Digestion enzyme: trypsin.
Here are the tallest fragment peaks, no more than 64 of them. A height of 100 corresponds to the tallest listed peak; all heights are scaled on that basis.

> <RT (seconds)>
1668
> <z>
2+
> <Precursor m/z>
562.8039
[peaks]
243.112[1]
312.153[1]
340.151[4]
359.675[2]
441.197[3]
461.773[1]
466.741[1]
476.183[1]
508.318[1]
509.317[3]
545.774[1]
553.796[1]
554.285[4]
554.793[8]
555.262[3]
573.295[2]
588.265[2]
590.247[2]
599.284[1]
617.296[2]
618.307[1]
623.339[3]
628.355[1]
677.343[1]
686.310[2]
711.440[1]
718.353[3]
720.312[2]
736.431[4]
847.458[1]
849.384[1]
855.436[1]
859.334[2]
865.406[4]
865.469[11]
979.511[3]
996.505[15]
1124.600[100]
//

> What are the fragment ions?
508.32 y4
623.34 y5
736.43 y6
865.47 y7
996.51 y8
617.30 b5
718.35 b6
359.68 b6²⁺
865.41 b7
847.46 y7-H2O
243.11 b2-NH3
599.28 b5-H2O
553.80 precursor-H2O²⁺
554.29 precursor-NH3²⁺
1124.60 precursor

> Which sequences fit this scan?
KMELDTFLK (confident)